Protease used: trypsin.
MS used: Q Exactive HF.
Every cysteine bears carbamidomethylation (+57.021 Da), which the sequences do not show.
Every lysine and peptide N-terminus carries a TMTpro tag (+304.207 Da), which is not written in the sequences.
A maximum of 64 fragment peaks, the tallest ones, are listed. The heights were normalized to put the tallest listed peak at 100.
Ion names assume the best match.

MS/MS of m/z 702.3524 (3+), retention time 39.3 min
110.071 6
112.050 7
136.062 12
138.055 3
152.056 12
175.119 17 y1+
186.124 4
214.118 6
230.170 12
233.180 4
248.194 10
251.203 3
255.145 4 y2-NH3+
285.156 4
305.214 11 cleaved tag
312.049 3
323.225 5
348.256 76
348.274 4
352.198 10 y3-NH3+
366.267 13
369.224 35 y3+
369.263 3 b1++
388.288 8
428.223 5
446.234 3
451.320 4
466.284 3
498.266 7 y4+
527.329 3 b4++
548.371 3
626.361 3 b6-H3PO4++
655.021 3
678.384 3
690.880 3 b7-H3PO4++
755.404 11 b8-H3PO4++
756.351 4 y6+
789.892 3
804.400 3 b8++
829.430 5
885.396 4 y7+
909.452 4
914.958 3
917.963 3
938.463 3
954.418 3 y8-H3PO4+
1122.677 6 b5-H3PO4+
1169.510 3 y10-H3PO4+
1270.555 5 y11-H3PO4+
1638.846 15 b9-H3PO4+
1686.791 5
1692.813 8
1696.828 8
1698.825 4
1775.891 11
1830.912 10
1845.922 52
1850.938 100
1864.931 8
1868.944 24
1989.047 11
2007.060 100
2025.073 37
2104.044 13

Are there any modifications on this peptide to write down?
Modified: yes (phosphorylation on S5).

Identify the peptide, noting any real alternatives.
KTSQS(ph)EEEEPPR (near certain)

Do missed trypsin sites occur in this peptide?
1 found, after K1.